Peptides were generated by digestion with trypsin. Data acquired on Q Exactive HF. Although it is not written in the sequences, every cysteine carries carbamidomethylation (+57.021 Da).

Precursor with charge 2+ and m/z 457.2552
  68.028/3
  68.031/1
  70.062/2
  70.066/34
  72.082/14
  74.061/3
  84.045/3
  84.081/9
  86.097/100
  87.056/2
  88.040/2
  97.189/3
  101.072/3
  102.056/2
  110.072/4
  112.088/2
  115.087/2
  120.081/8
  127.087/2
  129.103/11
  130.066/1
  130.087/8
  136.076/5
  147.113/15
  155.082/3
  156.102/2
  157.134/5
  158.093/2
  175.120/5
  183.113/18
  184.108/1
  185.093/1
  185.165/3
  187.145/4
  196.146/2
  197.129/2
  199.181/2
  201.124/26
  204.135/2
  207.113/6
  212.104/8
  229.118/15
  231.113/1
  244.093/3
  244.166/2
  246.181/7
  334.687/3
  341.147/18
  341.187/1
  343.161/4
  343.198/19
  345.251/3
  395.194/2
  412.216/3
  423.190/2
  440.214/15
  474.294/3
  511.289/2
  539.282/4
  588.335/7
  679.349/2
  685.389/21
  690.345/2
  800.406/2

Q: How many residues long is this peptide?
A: 8 amino acid residues.

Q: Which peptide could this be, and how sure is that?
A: LDPNEVVK
Confidence: 99%
Lower-ranked matches: none

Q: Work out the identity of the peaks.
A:
70.066 immonium P
72.082 immonium V
84.045 immonium E-H2O
84.081 immonium K-NH3
86.097 immonium L/I
87.056 immonium N
88.040 immonium D
102.056 immonium E
129.103 y_1-H2O
130.087 y_1-NH3
147.113 y_1
184.108 int(PN-CO)
201.124 a_2
212.104 int(PN)
229.118 b_2
244.093 int(NE)
246.181 y_2
334.687 y_6-NH3^2+
341.147 int(PNE)
343.161 int(NEV)
343.198 y_6^2+
345.251 y_3
423.190 b_4-NH3
440.214 b_4
474.294 y_4
539.282 int(PNEVV)
588.335 y_5
685.389 y_6

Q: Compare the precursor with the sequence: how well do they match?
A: Calculated m/z: 457.2531; error: +4.6 ppm.